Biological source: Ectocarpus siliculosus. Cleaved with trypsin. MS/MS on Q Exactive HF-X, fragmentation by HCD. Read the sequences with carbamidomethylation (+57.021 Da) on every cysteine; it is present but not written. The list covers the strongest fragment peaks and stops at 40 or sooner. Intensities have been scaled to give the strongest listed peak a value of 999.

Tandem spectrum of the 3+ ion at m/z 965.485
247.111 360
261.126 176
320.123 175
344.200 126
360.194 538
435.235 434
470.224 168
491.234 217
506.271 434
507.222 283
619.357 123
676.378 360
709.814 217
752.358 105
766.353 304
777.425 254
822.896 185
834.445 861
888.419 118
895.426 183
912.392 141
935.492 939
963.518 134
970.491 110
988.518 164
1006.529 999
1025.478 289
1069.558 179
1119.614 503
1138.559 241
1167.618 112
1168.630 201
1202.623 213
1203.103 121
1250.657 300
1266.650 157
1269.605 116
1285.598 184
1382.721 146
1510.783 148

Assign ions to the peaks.
435.235	y3
506.271	y4
619.357	y5
676.378	y6
777.425	y7
834.445	y8
935.492	y9
1006.529	y10
1119.614	y11
1250.657	y12
247.111	b2
360.194	b3
709.814	b12++
766.353	b13++
822.896	b14++
888.419	b15++
988.518	y10-H2O
261.126	internal M(+15.99)L
470.224	internal PEDK

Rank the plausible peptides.
VM(+15.99)LM(+15.99)PEDKPETDLIMIATGTGIAPYR (0.95)

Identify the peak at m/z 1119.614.
m/z 1119.614, ion y11, the last 11 residues (IATGTGIAPYR), charge 1+.

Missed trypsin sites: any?
Zero missed sites.

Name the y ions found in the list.
y3, y4, y5, y6, y7, y8, y9, y10, y11 and y12.